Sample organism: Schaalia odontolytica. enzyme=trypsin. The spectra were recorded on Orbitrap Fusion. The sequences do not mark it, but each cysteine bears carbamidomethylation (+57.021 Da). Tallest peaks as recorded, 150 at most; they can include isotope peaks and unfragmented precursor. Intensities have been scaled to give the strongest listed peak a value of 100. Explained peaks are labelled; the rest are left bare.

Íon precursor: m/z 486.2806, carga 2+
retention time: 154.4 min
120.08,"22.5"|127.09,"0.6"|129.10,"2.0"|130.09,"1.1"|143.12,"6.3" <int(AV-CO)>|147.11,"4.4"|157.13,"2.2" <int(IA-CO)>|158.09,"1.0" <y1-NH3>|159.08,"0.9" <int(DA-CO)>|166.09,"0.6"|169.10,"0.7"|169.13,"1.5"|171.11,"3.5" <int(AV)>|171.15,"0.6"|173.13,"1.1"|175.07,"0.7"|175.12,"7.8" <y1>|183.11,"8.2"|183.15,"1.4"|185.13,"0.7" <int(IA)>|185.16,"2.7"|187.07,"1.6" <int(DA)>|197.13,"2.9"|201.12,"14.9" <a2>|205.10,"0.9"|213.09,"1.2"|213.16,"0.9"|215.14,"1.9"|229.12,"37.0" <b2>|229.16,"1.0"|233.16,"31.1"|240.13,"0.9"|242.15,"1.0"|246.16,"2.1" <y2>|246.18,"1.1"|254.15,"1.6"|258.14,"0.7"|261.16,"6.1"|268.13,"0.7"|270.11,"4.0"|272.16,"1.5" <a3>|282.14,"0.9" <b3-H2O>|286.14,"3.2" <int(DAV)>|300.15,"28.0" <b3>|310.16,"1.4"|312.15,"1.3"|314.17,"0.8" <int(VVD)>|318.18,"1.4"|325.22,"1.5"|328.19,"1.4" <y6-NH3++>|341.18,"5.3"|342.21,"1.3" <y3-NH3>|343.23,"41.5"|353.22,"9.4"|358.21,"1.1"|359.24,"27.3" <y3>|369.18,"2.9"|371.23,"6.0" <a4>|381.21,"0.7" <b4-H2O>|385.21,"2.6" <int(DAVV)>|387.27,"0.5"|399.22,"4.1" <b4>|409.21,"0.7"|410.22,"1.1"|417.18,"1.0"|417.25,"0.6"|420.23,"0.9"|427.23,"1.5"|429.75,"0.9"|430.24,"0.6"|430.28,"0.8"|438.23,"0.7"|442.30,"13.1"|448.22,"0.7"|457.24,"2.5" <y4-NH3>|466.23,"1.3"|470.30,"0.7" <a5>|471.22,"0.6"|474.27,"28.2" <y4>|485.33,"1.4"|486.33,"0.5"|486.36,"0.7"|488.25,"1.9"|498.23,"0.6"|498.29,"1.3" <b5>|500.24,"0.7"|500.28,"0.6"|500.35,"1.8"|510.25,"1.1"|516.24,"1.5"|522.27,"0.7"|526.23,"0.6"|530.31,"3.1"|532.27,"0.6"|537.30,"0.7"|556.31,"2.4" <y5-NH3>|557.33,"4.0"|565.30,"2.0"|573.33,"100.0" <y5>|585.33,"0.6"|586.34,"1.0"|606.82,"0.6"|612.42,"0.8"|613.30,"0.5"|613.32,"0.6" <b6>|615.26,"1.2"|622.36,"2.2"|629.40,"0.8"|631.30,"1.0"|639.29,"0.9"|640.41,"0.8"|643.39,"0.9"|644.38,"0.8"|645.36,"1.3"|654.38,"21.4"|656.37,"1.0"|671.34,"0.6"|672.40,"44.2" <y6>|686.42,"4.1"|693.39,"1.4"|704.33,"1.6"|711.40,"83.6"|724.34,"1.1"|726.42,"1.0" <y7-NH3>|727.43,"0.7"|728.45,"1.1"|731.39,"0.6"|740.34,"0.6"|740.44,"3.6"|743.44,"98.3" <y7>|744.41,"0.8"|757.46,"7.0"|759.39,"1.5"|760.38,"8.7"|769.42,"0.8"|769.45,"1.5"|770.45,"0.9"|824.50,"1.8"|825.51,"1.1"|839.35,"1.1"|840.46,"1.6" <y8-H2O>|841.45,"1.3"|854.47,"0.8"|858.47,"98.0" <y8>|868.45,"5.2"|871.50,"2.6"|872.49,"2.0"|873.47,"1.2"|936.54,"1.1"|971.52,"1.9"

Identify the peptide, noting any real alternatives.
#1 LDAVVDIAR - 99%

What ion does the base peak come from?
Ion: y5. m/z: 573.33. Corresponds to the last 5 residues (VDIAR), charge 1+.